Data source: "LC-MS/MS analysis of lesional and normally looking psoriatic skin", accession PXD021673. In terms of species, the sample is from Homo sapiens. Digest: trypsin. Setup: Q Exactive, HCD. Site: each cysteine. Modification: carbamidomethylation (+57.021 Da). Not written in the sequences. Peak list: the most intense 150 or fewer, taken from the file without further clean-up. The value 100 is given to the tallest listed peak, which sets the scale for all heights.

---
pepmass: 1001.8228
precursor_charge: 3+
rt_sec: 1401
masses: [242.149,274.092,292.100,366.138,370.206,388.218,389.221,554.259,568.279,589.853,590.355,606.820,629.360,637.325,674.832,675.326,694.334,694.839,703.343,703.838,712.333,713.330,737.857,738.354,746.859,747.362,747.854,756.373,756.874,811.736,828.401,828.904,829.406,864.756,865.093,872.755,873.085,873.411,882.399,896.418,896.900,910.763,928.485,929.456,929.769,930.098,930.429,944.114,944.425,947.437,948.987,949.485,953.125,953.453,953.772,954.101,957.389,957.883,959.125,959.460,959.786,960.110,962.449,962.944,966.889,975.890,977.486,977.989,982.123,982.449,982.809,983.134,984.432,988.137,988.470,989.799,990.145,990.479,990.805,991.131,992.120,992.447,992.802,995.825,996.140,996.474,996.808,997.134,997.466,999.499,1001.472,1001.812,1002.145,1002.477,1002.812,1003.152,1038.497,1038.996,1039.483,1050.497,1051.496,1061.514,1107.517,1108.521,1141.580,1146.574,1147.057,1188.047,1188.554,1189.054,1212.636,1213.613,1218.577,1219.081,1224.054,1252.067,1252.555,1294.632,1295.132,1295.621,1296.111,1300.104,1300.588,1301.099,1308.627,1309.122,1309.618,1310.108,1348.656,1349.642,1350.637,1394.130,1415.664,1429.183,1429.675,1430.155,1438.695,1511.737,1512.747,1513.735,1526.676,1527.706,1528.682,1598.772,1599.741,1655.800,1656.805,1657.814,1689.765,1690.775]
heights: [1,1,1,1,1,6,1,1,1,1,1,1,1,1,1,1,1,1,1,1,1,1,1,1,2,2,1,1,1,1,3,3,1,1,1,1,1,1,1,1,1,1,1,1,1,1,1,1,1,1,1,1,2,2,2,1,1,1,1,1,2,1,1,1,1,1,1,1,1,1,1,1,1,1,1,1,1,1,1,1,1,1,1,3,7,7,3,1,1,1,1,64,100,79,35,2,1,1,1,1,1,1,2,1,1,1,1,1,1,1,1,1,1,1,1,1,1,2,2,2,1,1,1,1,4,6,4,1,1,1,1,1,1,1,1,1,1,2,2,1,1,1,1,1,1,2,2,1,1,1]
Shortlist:
1) GPAGERGSP(ox)GPAGP(ox)KGSP(ox)GEAGRP(ox)GEAGLP(ox)GAK, 0.40
2) something unlisted, 0.60
Peaks accounted for:
242.149  internal-P(ox)K
370.206  y4-H2O
388.218  y4
389.221  y4 13C
554.259  b13++
568.279  b6
606.820  y13++
629.360  y7
674.832  b15++
694.334  b8-H2O
703.343  b16++
703.838  b16++ 13C
712.333  b8
713.330  b8 13C
737.857  b17-H2O++
738.354  b17-H2O++ 13C
746.859  b17++
747.362  b17++ 13C
756.373  y16++
756.874  y16++ 13C
828.401  y18++
828.904  y18++ 13C
829.406  y18++ 13C2
882.399  b10
896.418  b20++
928.485  y10
948.987  y20++
949.485  y20++ 13C
962.449  b11-NH3
977.486  y21++
977.989  y21++ 13C
982.809  y32+++
995.825  precursor-H2O+++
996.140  precursor-NH3+++
996.474  precursor-NH3+++ 13C
996.808  precursor-NH3+++ 13C2
997.134  precursor-NH3+++ 13C3
1038.497  b23++
1038.996  b23++ 13C
1050.497  b12
1051.496  b12 13C
1061.514  y23++
1107.517  b13
1108.521  b13 13C
1141.580  y12
1146.574  y25++
1188.047  b26++
1188.554  b26++ 13C
1189.054  b26++ 13C2
1212.636  y13
1218.577  y27++
1219.081  y27++ 13C
1252.067  b28++
1300.104  b29-NH3++
1308.627  b29++
1309.122  b29++ 13C
1309.618  b29++ 13C2
1348.656  b15
1429.183  b32++
1429.675  b32++ 13C
1511.737  y16
1512.747  y16 13C
1598.772  y17
1655.800  y18
1656.805  y18 13C
1657.814  y18 13C2